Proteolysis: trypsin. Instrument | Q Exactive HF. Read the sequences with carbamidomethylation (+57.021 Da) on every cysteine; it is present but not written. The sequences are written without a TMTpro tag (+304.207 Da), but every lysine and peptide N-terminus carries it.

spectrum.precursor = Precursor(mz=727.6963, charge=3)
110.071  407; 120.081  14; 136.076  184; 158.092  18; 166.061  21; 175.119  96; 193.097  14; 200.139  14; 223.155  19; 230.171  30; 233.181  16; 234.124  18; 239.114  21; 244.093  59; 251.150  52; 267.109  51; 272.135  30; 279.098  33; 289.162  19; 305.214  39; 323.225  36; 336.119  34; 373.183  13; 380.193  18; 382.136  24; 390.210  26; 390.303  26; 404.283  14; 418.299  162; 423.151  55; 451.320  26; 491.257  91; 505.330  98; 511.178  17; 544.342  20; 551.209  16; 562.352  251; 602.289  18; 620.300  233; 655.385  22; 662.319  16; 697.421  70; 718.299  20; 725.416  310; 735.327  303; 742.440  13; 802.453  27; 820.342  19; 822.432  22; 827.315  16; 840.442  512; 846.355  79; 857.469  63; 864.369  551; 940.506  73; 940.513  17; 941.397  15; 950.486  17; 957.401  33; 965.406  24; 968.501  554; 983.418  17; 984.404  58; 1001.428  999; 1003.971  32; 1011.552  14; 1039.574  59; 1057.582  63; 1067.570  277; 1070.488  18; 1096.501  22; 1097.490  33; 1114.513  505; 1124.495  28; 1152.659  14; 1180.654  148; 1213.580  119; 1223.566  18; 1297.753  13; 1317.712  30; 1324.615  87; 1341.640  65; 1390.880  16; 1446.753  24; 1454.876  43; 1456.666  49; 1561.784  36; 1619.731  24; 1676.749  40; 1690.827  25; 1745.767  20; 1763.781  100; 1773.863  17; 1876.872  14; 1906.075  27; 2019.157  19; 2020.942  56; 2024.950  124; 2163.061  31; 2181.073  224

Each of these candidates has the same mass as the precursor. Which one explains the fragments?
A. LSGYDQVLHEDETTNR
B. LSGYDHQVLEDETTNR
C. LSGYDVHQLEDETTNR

A. b and y ions matched: 27 for A, 22 for B and 22 for C.

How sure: confident
Assigned peaks: immonium H 110.071 | immonium Y 136.076 | y1-NH3 158.092 | y1 175.119 | int(LH-CO) 223.155 | int(HE-CO) 239.114 | int(DQ) 244.093 | int(LH) 251.150 | int(HE) 267.109 | y2-NH3 272.135 | int(YD) 279.098 | y2 289.162 | whole tag 305.214 | int(GYD) 336.119 | y3-NH3 373.183 | int(LHE) 380.193 | int(HED) 382.136 | y3 390.210 | a1 390.303 | b1 418.299 | int(SGYD) 423.151 | y4 491.257 | b2 505.330 | int(HEDE) 511.178 | b3-H2O 544.342 | b3 562.352 | y5-H2O 602.289 | y5 620.300 | y11-H2O²⁺ 662.319 | a4 697.421 | y6-NH3 718.299 | b4 725.416 | y6 735.327 | b5-H2O 822.432 | b5 840.442 | y7-H2O 846.355 | y7 864.369 | a6 940.506 | b6-H2O 950.486 | b6 968.501 | y8-H2O 983.418 | y8-NH3 984.404 | y8 1001.428 | a7 1039.574 | b7 1067.570 | y9-H2O 1096.501 | y9-NH3 1097.490 | y9 1114.513 | a8 1152.659 | b8 1180.654 | y10 1213.580 | b9 1317.712 | y11-NH3 1324.615 | y11 1341.640 | b10 1446.753 | y12 1456.666 | b11 1561.784 | y13 1619.731 | y14 1676.749 | b12 1690.827 | y15-H2O 1745.767 | y15 1763.781 | b13-H2O 1773.863 | precursor 2181.073